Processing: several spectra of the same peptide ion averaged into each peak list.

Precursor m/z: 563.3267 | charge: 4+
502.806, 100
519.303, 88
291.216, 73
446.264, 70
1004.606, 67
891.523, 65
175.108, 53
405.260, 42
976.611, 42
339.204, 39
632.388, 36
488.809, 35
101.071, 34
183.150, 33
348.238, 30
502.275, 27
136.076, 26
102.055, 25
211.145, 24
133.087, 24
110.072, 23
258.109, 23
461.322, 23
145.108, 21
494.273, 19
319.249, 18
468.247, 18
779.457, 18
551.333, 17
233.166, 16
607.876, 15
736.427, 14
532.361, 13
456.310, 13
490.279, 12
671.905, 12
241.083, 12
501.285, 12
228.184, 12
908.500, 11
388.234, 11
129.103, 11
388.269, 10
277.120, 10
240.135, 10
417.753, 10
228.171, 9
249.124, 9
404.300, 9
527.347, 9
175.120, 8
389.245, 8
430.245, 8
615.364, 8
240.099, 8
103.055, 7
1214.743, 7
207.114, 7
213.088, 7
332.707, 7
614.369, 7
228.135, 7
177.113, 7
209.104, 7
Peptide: (+144.10)-RYITVGGIPLQEFINNK(+144.10)
Probability correct: 99%
Cleavages seen: 12 of 16; Order taken from the database: R1-V5
Peak labels: b_8^2+ 502.806, y_3 519.303, y_1 291.216, b_7^2+ 446.264, b_8 1004.606, b_7 891.523, y_2 405.260, a_8 976.611, internal PLQ 339.204, y_4 632.388, imm. Q 101.071, internal IP-28 183.150, y_3-17 502.275, imm. Y 136.076, imm. E 102.055, internal IP 211.145, internal QE 258.109, whole tag 145.108, internal PLQE 468.247, y_5 779.457, b_9^2+ 551.333, b_10^2+ 607.876, b_12^2+ 736.427, b_11^2+ 671.905, y_3-18 501.285, y_6 908.500, y_2-17 388.234, internal EF 277.120, b_6^2+ 417.753, internal EF-28 249.124, b_5^2+ 389.245, y_4-17 615.364, internal QE-18 240.099, b_10 1214.743, y_4-18 614.369, internal IN 228.135

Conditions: This one is from Plasmodium falciparum. Fragmentation = HCD.